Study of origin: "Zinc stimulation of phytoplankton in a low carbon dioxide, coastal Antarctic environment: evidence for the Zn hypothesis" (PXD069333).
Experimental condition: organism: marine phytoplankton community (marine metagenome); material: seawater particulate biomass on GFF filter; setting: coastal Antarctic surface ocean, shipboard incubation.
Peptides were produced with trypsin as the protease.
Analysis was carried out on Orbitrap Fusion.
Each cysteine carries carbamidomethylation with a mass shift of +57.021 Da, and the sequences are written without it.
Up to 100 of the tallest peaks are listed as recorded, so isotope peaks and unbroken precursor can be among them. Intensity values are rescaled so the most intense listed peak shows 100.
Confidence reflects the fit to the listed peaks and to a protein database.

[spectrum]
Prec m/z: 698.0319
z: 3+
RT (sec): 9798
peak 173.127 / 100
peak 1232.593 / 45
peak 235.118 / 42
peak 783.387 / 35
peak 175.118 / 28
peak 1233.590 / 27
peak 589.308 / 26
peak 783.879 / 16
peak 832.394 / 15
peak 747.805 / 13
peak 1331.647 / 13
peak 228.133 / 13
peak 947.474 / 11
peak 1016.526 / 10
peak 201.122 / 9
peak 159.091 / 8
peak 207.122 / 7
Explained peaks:
- 175.118: y_1
- 589.308: y_4
- 832.394: y_6
- 1016.526: y_8
- 1232.593: y_10
- 1331.647: y_11
- 783.387: y_13++
- 201.122: b_2
- 173.127: a_2
- 207.122: internal PH-CO
- 228.133: internal VQ
- 235.118: internal PH
- 159.091: imm. W
- 1233.590: y_10 isotope
Ranked matches:
1. TVQVVPHVTDAIQDWVER (confidence 90%)
Formula: C93H146N26O29; Calculated monoisotopic mass: 2091.0749 Da; Precursor mass error: -0.5 ppm; Share of listed intensity explained: 90%; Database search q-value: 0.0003; Stretches of unproven order: T1-V2, Q3-V5, P6-H7, T9-D10, A11-I12, Q13-D14, W15-E17